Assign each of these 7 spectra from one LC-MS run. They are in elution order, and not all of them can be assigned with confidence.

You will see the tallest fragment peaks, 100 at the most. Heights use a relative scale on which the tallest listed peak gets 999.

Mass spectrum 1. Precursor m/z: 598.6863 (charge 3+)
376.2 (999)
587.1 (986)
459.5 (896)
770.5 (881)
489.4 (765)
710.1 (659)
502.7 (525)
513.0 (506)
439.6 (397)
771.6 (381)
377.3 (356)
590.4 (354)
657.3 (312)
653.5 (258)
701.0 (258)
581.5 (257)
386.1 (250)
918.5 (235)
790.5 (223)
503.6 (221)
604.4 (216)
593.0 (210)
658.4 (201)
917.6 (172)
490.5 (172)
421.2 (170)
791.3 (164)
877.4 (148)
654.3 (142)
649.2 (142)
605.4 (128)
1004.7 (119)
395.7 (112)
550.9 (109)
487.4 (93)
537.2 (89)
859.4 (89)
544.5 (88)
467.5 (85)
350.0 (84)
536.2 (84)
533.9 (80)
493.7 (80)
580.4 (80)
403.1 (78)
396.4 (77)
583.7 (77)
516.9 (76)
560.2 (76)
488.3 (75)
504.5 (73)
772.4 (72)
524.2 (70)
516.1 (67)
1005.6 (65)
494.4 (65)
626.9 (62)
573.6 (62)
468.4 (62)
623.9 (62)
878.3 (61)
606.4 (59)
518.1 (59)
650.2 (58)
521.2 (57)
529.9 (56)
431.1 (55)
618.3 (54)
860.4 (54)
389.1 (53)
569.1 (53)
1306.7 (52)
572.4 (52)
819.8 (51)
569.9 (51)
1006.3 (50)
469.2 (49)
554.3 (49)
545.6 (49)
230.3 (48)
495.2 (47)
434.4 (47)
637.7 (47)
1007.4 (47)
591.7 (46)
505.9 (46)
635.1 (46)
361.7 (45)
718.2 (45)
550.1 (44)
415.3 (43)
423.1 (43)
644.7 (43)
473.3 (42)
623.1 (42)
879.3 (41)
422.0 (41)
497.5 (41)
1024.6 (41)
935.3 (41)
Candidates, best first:
1) (+229.16)-GSIGLIFSN(+0.98)ADLK(+229.16) (prob. 95%)
Mods: a TMT 6/10/11-plex tag on the N-terminus, deamidation on N9 and a TMT 6/10/11-plex tag on K13
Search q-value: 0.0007
Observed mass: 1793.037 Da
Matched peaks: 376.2 -> y1 +K(+229.16), 489.4 -> y2 +L, 604.4 -> y3 +D, 790.5 -> y5 +N(+0.98)A, 395.7 -> y5²⁺, 877.4 -> y6 +S, 439.6 -> y6²⁺, 1024.6 -> y7 +F, 513.0 -> y7²⁺, 654.3 -> y10²⁺ +GLI, 487.4 -> b3 +(+229.16)-GSI, 544.5 -> b4 +G, 657.3 -> b5 +L, 770.5 -> b6 +I, 386.1 -> b6²⁺, 917.6 -> b7 +F, 459.5 -> b7²⁺, 1004.7 -> b8 +S, 502.7 -> b8²⁺, 653.5 -> b11²⁺ +N(+0.98)AD, 710.1 -> b12²⁺ +L, 587.1 -> b10-H2O²⁺, 701.0 -> b12-H2O²⁺, 593.0 -> precursor-H2O³⁺, 377.3 -> y1+i, 490.5 -> y2+i, 771.6 -> b6+i, 878.3 -> y6+i, 1005.6 -> b8+i

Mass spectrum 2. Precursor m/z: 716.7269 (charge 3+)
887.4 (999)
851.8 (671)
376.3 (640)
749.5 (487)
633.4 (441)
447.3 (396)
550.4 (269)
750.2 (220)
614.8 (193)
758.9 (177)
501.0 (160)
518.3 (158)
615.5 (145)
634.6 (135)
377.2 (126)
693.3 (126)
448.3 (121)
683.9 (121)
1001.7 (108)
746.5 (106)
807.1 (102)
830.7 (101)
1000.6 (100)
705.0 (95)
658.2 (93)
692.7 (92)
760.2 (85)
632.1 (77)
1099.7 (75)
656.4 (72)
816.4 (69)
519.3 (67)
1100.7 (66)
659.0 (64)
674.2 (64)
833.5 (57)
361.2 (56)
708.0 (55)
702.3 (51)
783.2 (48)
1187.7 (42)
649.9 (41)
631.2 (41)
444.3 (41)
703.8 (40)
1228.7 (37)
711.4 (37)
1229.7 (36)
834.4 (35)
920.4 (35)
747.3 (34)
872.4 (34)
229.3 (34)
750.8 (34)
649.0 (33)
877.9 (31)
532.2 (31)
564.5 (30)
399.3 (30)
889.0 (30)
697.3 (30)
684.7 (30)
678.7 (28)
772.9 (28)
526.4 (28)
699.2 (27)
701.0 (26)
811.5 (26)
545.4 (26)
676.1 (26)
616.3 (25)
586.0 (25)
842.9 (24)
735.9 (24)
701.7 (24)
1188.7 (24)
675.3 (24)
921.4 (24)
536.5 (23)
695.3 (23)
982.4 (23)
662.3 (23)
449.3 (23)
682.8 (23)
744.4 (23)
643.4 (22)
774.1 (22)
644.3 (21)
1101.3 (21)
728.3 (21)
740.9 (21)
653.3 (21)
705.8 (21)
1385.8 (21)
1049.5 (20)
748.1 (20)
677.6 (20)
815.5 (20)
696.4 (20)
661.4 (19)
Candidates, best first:
1) (+229.16)-MSPDVAGLVESSIN(+0.98)AAK(+229.16) (prob. 95%)
Mods: a TMT 6/10/11-plex tag on the N-terminus, deamidation on N14 and a TMT 6/10/11-plex tag on K17
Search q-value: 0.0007
Observed mass: 2147.159 Da
Matched peaks: 376.3 -> y1 +K(+229.16), 447.3 -> y2 +A, 518.3 -> y3 +A, 633.4 -> y4 +N(+0.98), 746.5 -> y5 +I, 833.5 -> y6 +S, 1049.5 -> y8 +ES, 361.2 -> b1 +(+229.16)-M, 545.4 -> b3 +SP, 1000.6 -> b8, 501.0 -> b8²⁺, 1099.7 -> b9 +V, 550.4 -> b9²⁺, 1228.7 -> b10 +E, 614.8 -> b10²⁺, 658.2 -> b11²⁺ +S, 851.8 -> b15²⁺, 815.5 -> y6-H2O, 749.5 -> b13-H2O²⁺, 807.1 -> b14-H2O²⁺, 693.3 -> b12-H2O²⁺ or b12-NH3²⁺, 887.4 -> b7 or b16²⁺, 377.2 -> y1+i, 519.3 -> y3+i, 634.6 -> y4+i, 747.3 -> y5+i, 834.4 -> y6+i, 1100.7 -> b9+i, 1229.7 -> b10+i

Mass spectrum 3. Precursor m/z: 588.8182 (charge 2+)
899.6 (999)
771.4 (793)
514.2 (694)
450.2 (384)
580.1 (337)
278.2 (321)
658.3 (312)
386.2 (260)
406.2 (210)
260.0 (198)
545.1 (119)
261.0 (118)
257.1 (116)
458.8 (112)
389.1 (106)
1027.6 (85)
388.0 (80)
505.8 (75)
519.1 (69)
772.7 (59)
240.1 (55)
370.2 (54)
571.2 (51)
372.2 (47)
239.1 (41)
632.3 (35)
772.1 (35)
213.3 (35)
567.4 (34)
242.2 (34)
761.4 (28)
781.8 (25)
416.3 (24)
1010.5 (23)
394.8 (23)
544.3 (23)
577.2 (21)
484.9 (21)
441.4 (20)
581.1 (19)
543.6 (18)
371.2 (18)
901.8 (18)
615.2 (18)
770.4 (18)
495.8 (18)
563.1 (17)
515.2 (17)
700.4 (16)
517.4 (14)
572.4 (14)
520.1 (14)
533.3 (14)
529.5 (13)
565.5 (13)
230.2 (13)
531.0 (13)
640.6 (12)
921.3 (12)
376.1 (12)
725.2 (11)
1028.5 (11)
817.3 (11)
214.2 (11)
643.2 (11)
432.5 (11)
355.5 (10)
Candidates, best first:
1) (+229.16)-WELLQQM (prob. 99%)
Mods: a TMT 6/10/11-plex tag on the N-terminus
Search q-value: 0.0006
Observed mass: 1175.622 Da
Matched peaks: 278.2 -> y2 +QM, 406.2 -> y3 +Q, 519.1 -> y4 +L, 632.3 -> y5 +L, 761.4 -> y6 +E, 416.3 -> b1 +(+229.16)-W, 545.1 -> b2 +E, 658.3 -> b3 +L, 771.4 -> b4 +L, 899.6 -> b5 +Q, 1027.6 -> b6 +Q, 260.0 -> y2-H2O, 389.1 -> y3-NH3, 1010.5 -> b6-NH3, 388.0 -> y3-H2O or a1, 580.1 -> precursor-H2O²⁺, 520.1 -> y4+i, 1028.5 -> b6+i

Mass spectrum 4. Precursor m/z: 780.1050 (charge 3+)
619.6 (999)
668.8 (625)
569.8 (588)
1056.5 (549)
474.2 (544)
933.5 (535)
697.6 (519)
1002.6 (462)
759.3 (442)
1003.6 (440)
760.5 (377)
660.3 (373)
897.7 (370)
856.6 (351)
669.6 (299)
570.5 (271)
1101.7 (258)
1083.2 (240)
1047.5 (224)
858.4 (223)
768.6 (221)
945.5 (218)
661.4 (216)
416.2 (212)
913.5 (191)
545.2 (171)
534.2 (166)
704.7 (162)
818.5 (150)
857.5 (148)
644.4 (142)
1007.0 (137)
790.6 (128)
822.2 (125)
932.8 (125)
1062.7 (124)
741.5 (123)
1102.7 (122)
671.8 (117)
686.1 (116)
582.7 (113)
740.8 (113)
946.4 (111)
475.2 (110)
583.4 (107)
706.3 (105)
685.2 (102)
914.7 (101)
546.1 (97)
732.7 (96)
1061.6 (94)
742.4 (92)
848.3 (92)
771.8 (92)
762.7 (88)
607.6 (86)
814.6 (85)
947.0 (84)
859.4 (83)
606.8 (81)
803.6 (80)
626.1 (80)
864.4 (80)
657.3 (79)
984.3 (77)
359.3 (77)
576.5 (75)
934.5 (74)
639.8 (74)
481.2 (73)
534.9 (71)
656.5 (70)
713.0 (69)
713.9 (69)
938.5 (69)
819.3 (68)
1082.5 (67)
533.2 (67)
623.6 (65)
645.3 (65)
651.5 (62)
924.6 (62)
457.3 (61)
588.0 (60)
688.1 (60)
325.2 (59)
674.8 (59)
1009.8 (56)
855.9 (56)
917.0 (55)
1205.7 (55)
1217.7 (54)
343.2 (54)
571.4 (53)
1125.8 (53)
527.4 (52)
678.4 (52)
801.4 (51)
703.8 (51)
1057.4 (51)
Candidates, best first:
1) (+229.16)-SVPFPVGPGAVVGSVDVADLAR (prob. 99%)
Mods: a TMT 6/10/11-plex tag on the N-terminus
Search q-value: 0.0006
Observed mass: 2337.293 Da
Matched peaks: 359.3 -> y3 +LAR, 474.2 -> y4 +D, 545.2 -> y5 +A, 644.4 -> y6 +V, 759.3 -> y7 +D, 858.4 -> y8 +V, 945.5 -> y9 +S, 1002.6 -> y10 +G, 1101.7 -> y11 +V, 416.2 -> b2 +(+229.16)-SV, 660.3 -> b4 +PF, 856.6 -> b6 +PV, 619.6 -> b11²⁺, 668.8 -> b12²⁺ +V, 697.6 -> b13²⁺ +G, 790.6 -> b15²⁺ +SV, 848.3 -> b16²⁺ +D, 897.7 -> b17²⁺ +V, 933.5 -> b18²⁺ +A, 1047.5 -> b20²⁺ +DL, 1082.5 -> b21²⁺ +A, 527.4 -> y5-H2O, 913.5 -> b7 or y19²⁺, 475.2 -> y4+i, 645.3 -> y6+i, 857.5 -> b6+i, 859.4 -> y8+i, 946.4 -> y9+i, 1102.7 -> y11+i

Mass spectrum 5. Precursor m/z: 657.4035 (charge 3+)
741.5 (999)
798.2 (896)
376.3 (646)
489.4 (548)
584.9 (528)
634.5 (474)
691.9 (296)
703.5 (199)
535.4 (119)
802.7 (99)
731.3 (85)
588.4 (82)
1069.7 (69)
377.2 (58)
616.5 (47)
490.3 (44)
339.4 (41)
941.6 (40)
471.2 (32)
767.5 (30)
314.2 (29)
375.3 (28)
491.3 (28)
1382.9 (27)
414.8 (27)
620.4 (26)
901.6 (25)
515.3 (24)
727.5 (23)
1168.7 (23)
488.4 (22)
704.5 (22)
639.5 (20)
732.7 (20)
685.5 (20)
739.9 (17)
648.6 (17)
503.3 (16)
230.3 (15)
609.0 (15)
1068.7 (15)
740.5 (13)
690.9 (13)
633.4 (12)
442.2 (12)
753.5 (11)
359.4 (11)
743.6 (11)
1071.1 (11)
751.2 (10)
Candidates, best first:
1) (+229.16)-SSVLDPLQVVDVLK(+229.16) (prob. 99%)
Mods: a TMT 6/10/11-plex tag on the N-terminus and a TMT 6/10/11-plex tag on K14
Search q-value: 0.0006
Observed mass: 1969.189 Da
Matched peaks: 376.3 -> y1 +K(+229.16), 489.4 -> y2 +L, 588.4 -> y3 +V, 703.5 -> y4 +D, 802.7 -> y5 +V, 901.6 -> y6 +V, 515.3 -> y7²⁺ +Q, 620.4 -> y9²⁺ +PL, 616.5 -> b4, 731.3 -> b5 +D, 414.8 -> b6²⁺ +P, 941.6 -> b7 +L, 1069.7 -> b8 +Q, 535.4 -> b8²⁺, 1168.7 -> b9 +V, 584.9 -> b9²⁺, 634.5 -> b10²⁺ +V, 1382.9 -> b11 +D, 691.9 -> b11²⁺, 741.5 -> b12²⁺ +V, 798.2 -> b13²⁺ +L, 377.2 -> y1+i, 490.3 -> y2+i, 704.5 -> y4+i

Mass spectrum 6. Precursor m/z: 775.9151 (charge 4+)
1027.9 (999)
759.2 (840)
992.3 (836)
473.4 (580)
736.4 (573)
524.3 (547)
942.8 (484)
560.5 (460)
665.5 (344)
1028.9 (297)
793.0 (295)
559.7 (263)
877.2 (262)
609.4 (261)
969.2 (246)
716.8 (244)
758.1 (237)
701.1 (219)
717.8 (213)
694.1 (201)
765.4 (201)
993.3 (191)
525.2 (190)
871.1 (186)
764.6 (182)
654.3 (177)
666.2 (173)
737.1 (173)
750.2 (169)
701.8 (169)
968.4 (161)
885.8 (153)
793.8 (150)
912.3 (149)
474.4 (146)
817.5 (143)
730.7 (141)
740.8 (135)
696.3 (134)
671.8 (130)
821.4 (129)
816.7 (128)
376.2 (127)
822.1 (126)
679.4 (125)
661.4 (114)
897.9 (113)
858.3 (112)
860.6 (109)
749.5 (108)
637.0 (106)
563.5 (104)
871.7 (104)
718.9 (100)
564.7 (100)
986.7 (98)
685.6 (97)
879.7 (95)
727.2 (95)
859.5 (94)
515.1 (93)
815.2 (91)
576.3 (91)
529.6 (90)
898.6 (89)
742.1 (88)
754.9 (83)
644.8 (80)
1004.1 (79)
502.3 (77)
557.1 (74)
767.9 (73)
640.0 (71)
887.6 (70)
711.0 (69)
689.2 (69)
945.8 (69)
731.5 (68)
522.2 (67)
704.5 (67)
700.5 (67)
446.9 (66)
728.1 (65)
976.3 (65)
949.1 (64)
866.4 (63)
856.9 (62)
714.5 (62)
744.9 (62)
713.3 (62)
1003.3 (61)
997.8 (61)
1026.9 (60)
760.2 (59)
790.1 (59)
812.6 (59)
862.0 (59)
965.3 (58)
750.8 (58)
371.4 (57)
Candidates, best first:
1) (+229.16)-MVGLVEAEAEAAALGQ(+0.98)LVAPEC(+57.02)TSPK(+229.16) (prob. 90%)
Mods: a TMT 6/10/11-plex tag on the N-terminus, deamidation on Q16, carbamidomethylation on C22 and a TMT 6/10/11-plex tag on K26
Observed mass: 3099.631 Da
Matched peaks: 376.2 -> y1 +K(+229.16), 473.4 -> y2 +P, 560.5 -> y3 +S, 661.4 -> y4 +T, 821.4 -> y5 +C(+57.02), 524.3 -> y7²⁺ +PE, 759.2 -> y12²⁺, 986.7 -> y17²⁺, 736.4 -> b13²⁺, 793.0 -> b14²⁺ +L, 942.8 -> b17²⁺ +GQ(+0.98)L, 992.3 -> b18²⁺ +V, 1027.9 -> b19²⁺ +A, 474.4 -> y2+i

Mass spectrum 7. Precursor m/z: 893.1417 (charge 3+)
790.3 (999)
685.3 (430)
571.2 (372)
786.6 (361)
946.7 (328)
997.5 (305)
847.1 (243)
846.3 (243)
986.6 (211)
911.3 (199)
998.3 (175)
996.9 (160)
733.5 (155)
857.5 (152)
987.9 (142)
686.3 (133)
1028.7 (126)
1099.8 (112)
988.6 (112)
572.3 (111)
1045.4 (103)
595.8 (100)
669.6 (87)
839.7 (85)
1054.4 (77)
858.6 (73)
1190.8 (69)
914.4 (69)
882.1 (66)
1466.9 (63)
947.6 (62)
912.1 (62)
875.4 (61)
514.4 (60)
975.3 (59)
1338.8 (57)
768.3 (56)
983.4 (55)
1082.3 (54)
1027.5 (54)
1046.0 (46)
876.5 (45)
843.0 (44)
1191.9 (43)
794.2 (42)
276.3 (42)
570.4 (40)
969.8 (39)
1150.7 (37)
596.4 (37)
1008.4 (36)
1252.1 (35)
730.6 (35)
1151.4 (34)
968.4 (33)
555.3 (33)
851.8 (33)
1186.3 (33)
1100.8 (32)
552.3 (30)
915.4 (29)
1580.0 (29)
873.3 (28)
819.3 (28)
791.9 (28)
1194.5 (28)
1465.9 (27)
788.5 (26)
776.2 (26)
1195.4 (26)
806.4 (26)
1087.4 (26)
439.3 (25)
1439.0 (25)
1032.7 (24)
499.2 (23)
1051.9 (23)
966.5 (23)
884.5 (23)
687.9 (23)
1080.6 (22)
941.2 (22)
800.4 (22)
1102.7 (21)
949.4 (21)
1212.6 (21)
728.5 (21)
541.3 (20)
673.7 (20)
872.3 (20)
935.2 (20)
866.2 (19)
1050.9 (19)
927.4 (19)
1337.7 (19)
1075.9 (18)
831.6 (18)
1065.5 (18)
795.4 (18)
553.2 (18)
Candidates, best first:
1) (+229.16)-GLVDDANIYFQLLEATNPIAN(+0.98)R (prob. 60%)
2) (+229.16)-GLVDDANIYFQLLEATN(+0.98)PIANR (prob. 35%)
Observed mass: 2676.403 Da
Matched peaks for the leading candidate: 571.2 -> y5, 685.3 -> y6 +N, 786.6 -> y7 +T, 857.5 -> y8 +A, 986.6 -> y9 +E, 1099.8 -> y10 +L, 1212.6 -> y11 +L, 1032.7 -> y18²⁺, 800.4 -> b6, 914.4 -> b7 +N, 1027.5 -> b8 +I, 1190.8 -> b9 +Y, 1337.7 -> b10 +F, 669.6 -> b10²⁺, 1465.9 -> b11 +Q, 733.5 -> b11²⁺, 790.3 -> b12²⁺ +L, 846.3 -> b13²⁺ +L, 911.3 -> b14²⁺ +E, 946.7 -> b15²⁺ +A, 997.5 -> b16²⁺ +T, 1102.7 -> b18²⁺ +NP, 1045.4 -> b17-H2O²⁺, 572.3 -> y5+i, 686.3 -> y6+i, 858.6 -> y8+i, 915.4 -> b7+i, 1100.8 -> y10+i, 1191.9 -> b9+i

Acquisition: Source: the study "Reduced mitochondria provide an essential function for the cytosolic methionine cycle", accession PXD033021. The sample comes from Paratrimastix pyriformis. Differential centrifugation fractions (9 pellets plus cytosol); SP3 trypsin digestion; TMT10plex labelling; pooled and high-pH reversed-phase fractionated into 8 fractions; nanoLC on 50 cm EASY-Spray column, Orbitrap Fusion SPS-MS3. Conditions of this sample: material: cells; tmt channels: differential centrifugation subcellular fractions (LOPIT). Digestion enzyme: trypsin. Fragmentation: CID; instrument: Orbitrap Fusion. Fragments were measured at unit resolution, so match them within 0.5 m/z.